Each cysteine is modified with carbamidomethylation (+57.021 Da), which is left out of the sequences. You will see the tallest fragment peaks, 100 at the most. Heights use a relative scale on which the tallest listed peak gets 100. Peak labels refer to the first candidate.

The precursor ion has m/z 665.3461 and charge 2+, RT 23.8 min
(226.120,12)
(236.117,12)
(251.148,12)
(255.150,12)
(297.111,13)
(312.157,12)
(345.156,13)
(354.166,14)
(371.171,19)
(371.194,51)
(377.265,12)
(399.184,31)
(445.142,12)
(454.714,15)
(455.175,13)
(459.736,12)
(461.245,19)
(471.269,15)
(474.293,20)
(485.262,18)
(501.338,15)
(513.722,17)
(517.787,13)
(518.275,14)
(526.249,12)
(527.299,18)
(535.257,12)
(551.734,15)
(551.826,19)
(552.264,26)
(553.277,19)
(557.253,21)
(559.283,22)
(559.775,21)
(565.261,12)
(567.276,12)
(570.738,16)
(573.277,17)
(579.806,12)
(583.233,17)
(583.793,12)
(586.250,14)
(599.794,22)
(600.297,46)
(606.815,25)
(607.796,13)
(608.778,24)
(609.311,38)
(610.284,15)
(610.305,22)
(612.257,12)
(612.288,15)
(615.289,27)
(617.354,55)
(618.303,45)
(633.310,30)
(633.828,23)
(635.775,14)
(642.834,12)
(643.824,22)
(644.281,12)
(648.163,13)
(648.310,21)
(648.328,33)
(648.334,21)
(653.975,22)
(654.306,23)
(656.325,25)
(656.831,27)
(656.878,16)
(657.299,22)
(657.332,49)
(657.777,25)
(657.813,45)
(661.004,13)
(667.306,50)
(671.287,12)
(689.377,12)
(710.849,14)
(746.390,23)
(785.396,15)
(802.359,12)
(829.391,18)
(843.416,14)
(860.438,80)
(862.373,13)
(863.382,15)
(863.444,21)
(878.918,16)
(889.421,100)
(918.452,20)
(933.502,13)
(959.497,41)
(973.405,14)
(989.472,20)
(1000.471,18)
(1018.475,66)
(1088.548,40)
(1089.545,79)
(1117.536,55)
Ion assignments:
b3-NH3 354.166
b3 371.194
y4 518.275
b5-NH3 567.276
y10-H2O^2 599.794
y10-NH3^2 600.297
y5 617.354
p-NH3^2 656.831
y6 746.390
y7-NH3 843.416
y7 860.438
y8 959.497
y9 1088.548
Possible sequences:
#1 IQEVNEVEEIK (0.99)
PTMs: none
Molecular formula: C57H96N14O22
Calculated monoisotopic mass: 1328.6824 Da
Mass error: -3.5 ppm
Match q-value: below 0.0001
Residues whose order the peaks leave open: I1-Q2, E8-K11

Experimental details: Sample source (organism): Flavobacterium sp. F52. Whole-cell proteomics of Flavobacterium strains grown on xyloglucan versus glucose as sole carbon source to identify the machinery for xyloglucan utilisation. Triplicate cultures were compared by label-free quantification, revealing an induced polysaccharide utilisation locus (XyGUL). Sample conditions: strain: DSM2064 (UW101); material: whole cells; medium: minimal A medium with xyloglucan. Protease: trypsin. Spectrometer: Orbitrap Fusion.